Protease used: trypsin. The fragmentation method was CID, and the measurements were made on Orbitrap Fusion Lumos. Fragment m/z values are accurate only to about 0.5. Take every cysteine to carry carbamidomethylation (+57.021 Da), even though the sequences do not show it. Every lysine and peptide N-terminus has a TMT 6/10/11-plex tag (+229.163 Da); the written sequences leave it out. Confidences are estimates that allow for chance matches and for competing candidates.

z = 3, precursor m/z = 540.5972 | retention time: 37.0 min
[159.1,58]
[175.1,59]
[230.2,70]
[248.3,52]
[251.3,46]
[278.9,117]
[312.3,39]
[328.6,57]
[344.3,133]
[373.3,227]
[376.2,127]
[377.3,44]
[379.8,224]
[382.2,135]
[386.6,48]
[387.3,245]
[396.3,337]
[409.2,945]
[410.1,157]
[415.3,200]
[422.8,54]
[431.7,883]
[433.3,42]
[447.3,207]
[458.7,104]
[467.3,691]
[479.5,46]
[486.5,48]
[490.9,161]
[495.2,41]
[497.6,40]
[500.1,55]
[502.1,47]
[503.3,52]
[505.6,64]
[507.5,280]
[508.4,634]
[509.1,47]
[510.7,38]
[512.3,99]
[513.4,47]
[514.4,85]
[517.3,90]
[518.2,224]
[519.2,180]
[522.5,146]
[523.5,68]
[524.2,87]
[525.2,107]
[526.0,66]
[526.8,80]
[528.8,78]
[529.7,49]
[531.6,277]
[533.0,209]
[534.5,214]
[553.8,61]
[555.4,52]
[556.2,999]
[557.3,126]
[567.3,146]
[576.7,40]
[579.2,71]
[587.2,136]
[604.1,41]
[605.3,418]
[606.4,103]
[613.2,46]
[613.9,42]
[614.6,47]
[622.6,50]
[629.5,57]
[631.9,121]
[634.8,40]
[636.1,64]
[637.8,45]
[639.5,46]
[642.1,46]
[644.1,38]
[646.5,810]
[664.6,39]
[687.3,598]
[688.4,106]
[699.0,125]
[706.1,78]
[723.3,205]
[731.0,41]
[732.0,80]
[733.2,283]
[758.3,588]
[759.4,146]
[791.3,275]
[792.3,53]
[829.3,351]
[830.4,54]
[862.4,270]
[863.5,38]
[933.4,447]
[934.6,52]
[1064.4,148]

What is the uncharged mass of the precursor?
From (m/z − 1.00728) × 3 we get 1618.770 Da.

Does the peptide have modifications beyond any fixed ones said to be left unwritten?
None.

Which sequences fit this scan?
CQSWAAMFPHR
How sure: high

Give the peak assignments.
y1 (175.1), y2 (312.3), y3 (409.2), y4 (556.2), y5 (687.3), y5^2 (344.3), y6 (758.3), y6^2 (379.8), y7 (829.3), y7^2 (415.3), y8^2 (508.4), b2 (518.2), b3 (605.3), b4 (791.3), b4^2 (396.3), b5 (862.4), b5^2 (431.7), b6 (933.4), b6^2 (467.3), b7 (1064.4), b7^2 (533.0), b10^2 (723.3), b3-H2O (587.2), precursor-H2O^3 (534.5), W immonium (159.1), y3+i (410.1), y4+i (557.3), y5+i (688.4), y6+i (759.4), b4+i (792.3), y7+i (830.4), b5+i (863.5), b6+i (934.6)

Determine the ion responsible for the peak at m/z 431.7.
The peak at m/z 431.7 belongs to b5^2, i.e. the first 5 residues (CQSWA), charge 2+.